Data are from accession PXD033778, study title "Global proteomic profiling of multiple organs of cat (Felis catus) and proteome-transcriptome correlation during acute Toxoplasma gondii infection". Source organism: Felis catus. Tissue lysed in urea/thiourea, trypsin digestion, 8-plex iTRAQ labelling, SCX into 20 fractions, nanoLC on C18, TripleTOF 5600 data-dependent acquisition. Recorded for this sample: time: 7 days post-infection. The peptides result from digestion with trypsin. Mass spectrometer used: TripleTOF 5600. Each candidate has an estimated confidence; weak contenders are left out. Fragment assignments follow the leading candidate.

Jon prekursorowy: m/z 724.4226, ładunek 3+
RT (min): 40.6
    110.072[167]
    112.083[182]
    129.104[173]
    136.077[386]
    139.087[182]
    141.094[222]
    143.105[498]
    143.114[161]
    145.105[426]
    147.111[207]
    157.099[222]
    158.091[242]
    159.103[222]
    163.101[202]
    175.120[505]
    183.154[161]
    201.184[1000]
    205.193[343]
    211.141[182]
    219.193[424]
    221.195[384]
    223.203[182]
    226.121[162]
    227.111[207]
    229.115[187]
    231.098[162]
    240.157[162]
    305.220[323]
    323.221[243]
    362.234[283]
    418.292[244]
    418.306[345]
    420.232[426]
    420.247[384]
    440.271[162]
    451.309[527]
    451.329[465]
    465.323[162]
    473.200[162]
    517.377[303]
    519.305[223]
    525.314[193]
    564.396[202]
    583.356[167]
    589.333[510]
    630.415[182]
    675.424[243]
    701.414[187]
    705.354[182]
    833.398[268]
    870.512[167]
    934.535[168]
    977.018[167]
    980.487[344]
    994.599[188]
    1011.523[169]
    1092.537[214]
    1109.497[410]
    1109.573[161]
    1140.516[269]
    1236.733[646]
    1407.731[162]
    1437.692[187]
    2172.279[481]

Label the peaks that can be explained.
158.091 is y1-17 | 175.120 is y1 | 418.292 is b1 | 589.333 is y5 | 833.398 is y7 | 934.535 is b11(2+) | 980.487 is y8 | 1109.497 is y9

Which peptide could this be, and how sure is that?
(+304.21)-LVLK(+304.21)EFEDALTER - firm

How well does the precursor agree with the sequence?
The expected m/z is 724.4226, making the error 0.0 ppm.

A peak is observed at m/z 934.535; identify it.
m/z: 934.535 | Ion: b11(2+) | Description: the first 11 residues (LVLKEFEDALT), charge 2+

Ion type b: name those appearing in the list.
b1 and b11.

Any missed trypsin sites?
1, on the C-terminal side of K4.